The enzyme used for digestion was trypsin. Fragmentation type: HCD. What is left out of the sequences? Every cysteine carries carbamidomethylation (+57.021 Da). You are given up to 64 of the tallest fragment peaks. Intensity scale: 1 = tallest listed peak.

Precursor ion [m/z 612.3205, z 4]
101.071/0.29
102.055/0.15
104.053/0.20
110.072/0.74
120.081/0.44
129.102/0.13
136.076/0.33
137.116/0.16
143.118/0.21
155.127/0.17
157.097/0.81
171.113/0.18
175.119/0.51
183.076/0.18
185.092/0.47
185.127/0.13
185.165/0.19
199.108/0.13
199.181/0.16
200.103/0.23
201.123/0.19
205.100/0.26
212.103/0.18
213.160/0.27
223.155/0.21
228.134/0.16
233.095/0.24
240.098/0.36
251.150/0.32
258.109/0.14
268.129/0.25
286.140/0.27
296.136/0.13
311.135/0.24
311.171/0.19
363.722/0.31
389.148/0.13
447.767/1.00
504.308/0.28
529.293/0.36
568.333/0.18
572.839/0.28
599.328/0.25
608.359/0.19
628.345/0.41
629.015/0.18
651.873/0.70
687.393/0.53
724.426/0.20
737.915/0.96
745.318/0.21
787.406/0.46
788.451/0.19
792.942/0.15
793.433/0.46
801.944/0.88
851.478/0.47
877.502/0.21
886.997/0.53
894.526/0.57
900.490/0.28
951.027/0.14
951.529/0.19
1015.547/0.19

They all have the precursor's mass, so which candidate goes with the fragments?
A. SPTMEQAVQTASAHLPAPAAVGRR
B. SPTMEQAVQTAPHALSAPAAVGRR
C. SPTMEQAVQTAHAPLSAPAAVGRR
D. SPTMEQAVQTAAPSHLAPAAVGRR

A, peptide SPTMEQAVQTASAHLPAPAAVGRR.

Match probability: 0.99
Annotated peaks: 447.767 = y9++; 737.915 = y15++; 801.944 = y16++; 157.097 = a2; 110.072 = imm. H; 651.873 = y13++; 894.526 = y9; 886.997 = y18++; 687.393 = y14++; 175.119 = y1; 185.092 = b2; 851.478 = y17++; 793.433 = y16-NH3++; 240.098 = internal EQ-H2O; 251.150 = internal HL; 363.722 = y7++; 101.071 = imm. Q; 504.308 = y10++; 572.839 = y11++; 286.140 = b3; 205.100 = internal TM-CO; 268.129 = b3-H2O; 233.095 = internal TM; 200.103 = internal QA; 143.118 = internal AV-CO; 223.155 = internal HL-CO; 877.502 = y9-NH3; 745.318 = b7; 104.053 = imm. M; 608.359 = y12++; 311.171 = internal APAA; 951.529 = y19++ iso1; 1015.547 = y20++; 171.113 = internal AV; 228.134 = internal VQ; 792.942 = y16-H2O++; 102.055 = imm. E; 951.027 = y19++; 258.109 = internal EQ; 199.108 = internal PT; 389.148 = internal MEQ; 296.136 = internal SAH